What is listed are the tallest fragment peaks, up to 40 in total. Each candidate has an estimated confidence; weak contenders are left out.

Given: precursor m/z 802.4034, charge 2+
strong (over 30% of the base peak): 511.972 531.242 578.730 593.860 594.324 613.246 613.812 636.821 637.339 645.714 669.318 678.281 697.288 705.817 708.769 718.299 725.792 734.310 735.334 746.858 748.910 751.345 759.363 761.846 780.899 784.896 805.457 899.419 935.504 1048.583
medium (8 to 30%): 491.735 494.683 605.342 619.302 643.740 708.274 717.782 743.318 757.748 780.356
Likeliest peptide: TTESHLMVTSQTLR [uncertain]
Precursor neutral mass: 1602.792 Da
Labelled peaks: 935.504 y8, 1048.583 y9, 669.318 b6, 899.419 b8, 491.735 b9-H2O++

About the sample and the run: Sample source (organism): Rattus norvegicus. Sample details: material: primary oligodendrocyte culture cells; treatment: anti-PAK1 immunoprecipitation; time: 4 days in vitro; extract: PAK1 immunoprecipitate, in-gel trypsin digest. Proteolysis: trypsin. The experiment used timsTOF Pro as its mass spectrometer.